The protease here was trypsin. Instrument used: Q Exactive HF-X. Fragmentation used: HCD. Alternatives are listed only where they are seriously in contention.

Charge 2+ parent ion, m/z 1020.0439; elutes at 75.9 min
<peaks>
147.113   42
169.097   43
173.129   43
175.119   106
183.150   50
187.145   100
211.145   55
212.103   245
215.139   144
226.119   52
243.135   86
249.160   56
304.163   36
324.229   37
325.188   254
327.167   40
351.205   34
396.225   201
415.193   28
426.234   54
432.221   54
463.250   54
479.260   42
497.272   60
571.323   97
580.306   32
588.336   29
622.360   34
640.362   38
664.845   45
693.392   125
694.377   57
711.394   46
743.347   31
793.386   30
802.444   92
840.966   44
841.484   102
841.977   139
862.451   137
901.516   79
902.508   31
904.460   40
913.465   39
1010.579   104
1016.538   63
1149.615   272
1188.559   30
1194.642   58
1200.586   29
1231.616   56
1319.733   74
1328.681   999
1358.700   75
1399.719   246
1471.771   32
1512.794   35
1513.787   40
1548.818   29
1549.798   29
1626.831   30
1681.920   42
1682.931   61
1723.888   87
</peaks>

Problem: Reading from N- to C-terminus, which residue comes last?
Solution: R, arginine.

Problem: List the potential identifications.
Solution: TLTPNLAPSQDVGSLLQER (very strong, 99%)

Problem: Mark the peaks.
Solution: 169.097 internal AP | 175.119 y1 | 187.145 a2 | 212.103 internal PN | 215.139 b2 | 304.163 y2 | 325.188 internal PNL | 396.225 internal PNLA | 415.193 y3-NH3 | 426.234 internal LTPN | 432.221 y3 | 580.306 internal PNLAPS | 622.360 b6-H2O | 640.362 b6 | 664.845 y12++ | 693.392 b7-H2O | 694.377 b7-NH3 | 711.394 b7 | 802.444 y7 | 862.451 y16++ | 901.516 y8 | 904.460 y17-NH3++ | 1016.538 y9 | 1231.616 y11 | 1328.681 y12 | 1399.719 y13 | 1512.794 y14 | 1513.787 y14 iso1 | 1626.831 y15 | 1723.888 y16

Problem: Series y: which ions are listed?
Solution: y1, y2, y3, y7, y8, y9, y11, y12, y13, y14, y15 and y16.

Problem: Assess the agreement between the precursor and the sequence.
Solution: Theoretical m/z = 1020.0420, thus error = +1.8 ppm.